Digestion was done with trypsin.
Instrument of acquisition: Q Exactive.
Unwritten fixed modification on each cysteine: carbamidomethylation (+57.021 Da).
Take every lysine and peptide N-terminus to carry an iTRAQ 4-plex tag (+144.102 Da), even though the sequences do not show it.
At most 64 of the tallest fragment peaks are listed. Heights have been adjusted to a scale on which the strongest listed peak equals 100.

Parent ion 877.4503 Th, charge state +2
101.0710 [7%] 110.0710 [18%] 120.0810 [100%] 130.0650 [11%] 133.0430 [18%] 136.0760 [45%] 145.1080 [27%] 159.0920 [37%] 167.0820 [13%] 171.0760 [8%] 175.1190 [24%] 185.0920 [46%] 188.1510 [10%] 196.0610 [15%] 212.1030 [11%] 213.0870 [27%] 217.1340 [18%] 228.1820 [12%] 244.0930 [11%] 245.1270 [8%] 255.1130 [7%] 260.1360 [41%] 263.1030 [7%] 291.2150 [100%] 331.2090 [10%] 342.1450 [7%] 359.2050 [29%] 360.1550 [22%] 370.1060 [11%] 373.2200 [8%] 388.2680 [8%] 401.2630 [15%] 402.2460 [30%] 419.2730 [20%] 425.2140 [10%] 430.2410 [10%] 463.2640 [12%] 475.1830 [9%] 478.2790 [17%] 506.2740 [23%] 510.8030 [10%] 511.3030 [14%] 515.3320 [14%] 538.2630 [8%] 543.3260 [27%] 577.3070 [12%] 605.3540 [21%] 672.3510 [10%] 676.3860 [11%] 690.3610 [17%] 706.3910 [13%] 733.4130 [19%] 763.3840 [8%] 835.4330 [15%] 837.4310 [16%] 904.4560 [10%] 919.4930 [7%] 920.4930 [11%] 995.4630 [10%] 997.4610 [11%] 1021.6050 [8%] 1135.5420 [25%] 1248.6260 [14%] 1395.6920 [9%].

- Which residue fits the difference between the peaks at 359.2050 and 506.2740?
  They sit 147.0690 apart, and that matches phenylalanine (F) (residue mass 147.0684).

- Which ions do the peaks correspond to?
  y1 (175.1190), y3 (425.2140), y9 (1135.5420), y10 (1248.6260), y11 (1395.6920), b1 (260.1360), b2 (359.2050), b3 (506.2740), y2-NH3 (245.1270), a2 (331.2090), a3 (478.2790), imm(F) (120.0810), imm(Y) (136.0760), tag ion (145.1080)

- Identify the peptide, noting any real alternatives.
  - DVFLGTFLYEYSR [0.99]

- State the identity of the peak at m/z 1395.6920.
  That's y11 at m/z 1395.6920, in other words the last 11 residues (FLGTFLYEYSR), charge 1+.

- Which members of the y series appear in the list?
  y1, y3, y9, y10 and y11.

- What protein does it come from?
  Albumin (Alb, P07724), residues 348 to 360.

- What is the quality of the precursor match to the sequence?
  Theoretical m/z = 877.4495, thus error = +0.9 ppm.